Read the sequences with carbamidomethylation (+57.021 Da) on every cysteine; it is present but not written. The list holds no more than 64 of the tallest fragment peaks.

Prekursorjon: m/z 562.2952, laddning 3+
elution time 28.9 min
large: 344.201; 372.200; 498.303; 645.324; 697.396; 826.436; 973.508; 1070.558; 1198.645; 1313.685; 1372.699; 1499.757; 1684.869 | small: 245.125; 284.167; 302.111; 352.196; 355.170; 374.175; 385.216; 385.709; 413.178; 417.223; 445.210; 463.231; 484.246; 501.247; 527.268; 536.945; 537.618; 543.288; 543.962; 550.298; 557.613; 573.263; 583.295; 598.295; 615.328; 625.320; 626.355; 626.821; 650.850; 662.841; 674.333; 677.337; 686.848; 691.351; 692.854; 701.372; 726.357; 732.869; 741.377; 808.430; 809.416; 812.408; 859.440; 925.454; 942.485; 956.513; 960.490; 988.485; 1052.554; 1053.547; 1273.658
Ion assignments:
284.167  y2+
385.216  y3+
498.303  y4+
626.355  y5+
697.396  y6+
826.436  y7+
973.508  y8+
1070.558  y9+
1198.645  y10+
1313.685  y11+
1499.757  y12+
543.288  y13+++
372.200  b3+
615.328  b5+
859.440  b7+
988.485  b8+
701.372  b12++
808.430  y7-H2O+
809.416  y7-NH3+
1052.554  y9-H2O+
1053.547  y9-NH3+
527.268  y9-NH3++
741.377  y12-H2O++
355.170  b3-NH3+
598.295  b5-NH3+
692.854  b12-NH3++
960.490  a8+
1684.869  precursor+
245.125  int PF
302.111  int WD
352.196  int LTH
445.210  int PFEA
573.263  int PFEAQ
Possible sequences:
#1 GKWDKPFEAQLTHK, 0.99
Modifications: none | Formula: C78H117N21O21 | Monoisotopic mass: 1683.8733 Da | Precursor mass error: -5.6 ppm | Share of listed intensity explained: 70% | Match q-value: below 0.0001 | Precursor neutral mass: 1683.864 Da | Residues whose order the peaks leave open: H13-K14

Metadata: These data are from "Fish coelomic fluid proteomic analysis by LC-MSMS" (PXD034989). Digestion was done with trypsin. For these measurements the instrument was timsTOF Pro.